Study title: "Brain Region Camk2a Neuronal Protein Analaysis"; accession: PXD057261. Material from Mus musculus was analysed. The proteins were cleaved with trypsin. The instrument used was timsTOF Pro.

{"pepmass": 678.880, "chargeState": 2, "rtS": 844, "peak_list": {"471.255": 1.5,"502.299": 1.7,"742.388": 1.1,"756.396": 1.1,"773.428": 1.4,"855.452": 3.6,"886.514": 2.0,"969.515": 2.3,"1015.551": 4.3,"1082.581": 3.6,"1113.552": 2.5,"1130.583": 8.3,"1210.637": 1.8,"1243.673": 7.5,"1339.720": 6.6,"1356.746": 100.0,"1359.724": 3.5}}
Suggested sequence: IIDEIRDLNQK (0.99)
Mods: none; Formula: C58H101N17O20; Bond coverage: 8 of 10; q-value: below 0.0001; Precursor neutral mass: 1355.745 Da; Order not shown by the fragments: R6-D7, L8-N9
Matched peaks:
ion	m/z
y4	502.299
y6-NH3	756.396
y6	773.428
b7	855.452
y7	886.514
y8	1015.551
b9	1082.581
y9-NH3	1113.552
y9	1130.583
b10	1210.637
y10	1243.673
precursor	1356.746